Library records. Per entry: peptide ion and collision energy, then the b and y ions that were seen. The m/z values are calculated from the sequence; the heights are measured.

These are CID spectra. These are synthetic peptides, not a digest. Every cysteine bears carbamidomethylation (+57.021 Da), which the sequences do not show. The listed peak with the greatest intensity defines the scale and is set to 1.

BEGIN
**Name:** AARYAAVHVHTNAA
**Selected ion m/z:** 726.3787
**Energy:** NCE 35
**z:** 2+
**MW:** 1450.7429
Peak m/z              relative abundance    assignment
-----------------------------------------------------------------
681.855               1.00                  b13²⁺
939.516               0.62                  b9
703.389               0.44                  b7
646.336               0.41                  b12²⁺
538.791               0.36                  b10²⁺
513.242               0.32                  y5
840.448               0.28                  b8
749.369               0.25                  y7
612.310               0.16                  y6
589.315               0.15                  b11²⁺
1076.575              0.12                  b10
604.320               0.08                  b6
470.262               0.07                  b9²⁺
495.759               0.07                  y10²⁺
655.342               0.06                  y12²⁺
533.283               0.05                  b5
690.860               0.04                  y13²⁺
848.437               0.04                  y8
919.474               0.04                  y9
420.727               0.03                  b8²⁺
460.241               0.03                  y9²⁺
299.183               0.02                  b3
376.183               0.02                  y4
424.722               0.02                  y8²⁺
1153.575              0.02                  y11
END

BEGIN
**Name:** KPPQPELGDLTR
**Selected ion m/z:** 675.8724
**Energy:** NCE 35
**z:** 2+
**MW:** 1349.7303
Peak m/z              relative abundance    assignment
-----------------------------------------------------------------
611.825               1.00                  y11²⁺
900.479               0.19                  y8
1125.590              0.18                  y10
389.251               0.10                  y3
962.494               0.08                  b9
563.299               0.05                  y10²⁺
1028.537              0.05                  y9
226.155               0.03                  b2
323.208               0.02                  b3
451.266               0.02                  b4
561.299               0.02                  y5
1222.643              0.02                  y11
END

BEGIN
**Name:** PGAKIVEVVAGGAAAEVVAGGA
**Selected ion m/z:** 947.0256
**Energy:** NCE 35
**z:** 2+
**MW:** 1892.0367
Peak m/z              relative abundance    assignment
-----------------------------------------------------------------
893.545               1.00                  b9
794.477               0.77                  b8
964.583               0.67                  b10
710.893               0.43                  b16²⁺
929.469               0.40                  y12
1000.506              0.36                  y13
1149.663              0.32                  b13
695.409               0.30                  b7
566.366               0.24                  b6
902.502               0.24                  b21²⁺
1021.604              0.24                  b11
760.428               0.23                  b17²⁺
1220.700              0.23                  b14
873.991               0.20                  b20²⁺
1291.737              0.19                  b15
845.480               0.18                  b19²⁺
1078.625              0.16                  b12
744.389               0.15                  y9
1099.574              0.15                  y14
1519.848              0.15                  b17
1420.779              0.14                  b16
809.962               0.11                  b18²⁺
872.447               0.10                  y11
1198.643              0.09                  y15
467.298               0.08                  b5
1327.685              0.08                  y16
354.214               0.07                  b4
473.272               0.07                  y6
646.372               0.07                  b15²⁺
673.352               0.07                  y8
815.426               0.07                  y10
602.314               0.06                  y7
374.203               0.05                  y5
869.989               0.05                  y20²⁺
610.854               0.04                  b14²⁺
1618.916              0.04                  b18
834.470               0.03                  y19²⁺
898.499               0.03                  y21²⁺
511.306               0.02                  b11²⁺
539.816               0.02                  b12²⁺
575.335               0.02                  b13²⁺
1689.953              0.01                  b19
END

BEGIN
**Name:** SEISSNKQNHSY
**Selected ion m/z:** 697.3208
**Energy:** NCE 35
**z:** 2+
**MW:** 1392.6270
Peak m/z              relative abundance    assignment
-----------------------------------------------------------------
589.283               1.00                  y10²⁺
606.784               0.95                  b11²⁺
563.268               0.63                  b10²⁺
532.741               0.44                  y9²⁺
1064.476              0.28                  y9
977.444               0.22                  y8
988.469               0.15                  b9
217.082               0.14                  b2
330.166               0.14                  b3
520.215               0.11                  y4
648.274               0.11                  y5
874.427               0.11                  b8
776.369               0.10                  y6
417.198               0.08                  b4
1125.528              0.08                  b10
269.113               0.07                  y2
406.172               0.07                  y3
489.225               0.07                  y8²⁺
890.411               0.07                  y7
388.688               0.06                  y6²⁺
746.368               0.04                  b7
504.230               0.02                  b5
653.805               0.02                  y11²⁺
1177.560              0.02                  y10
END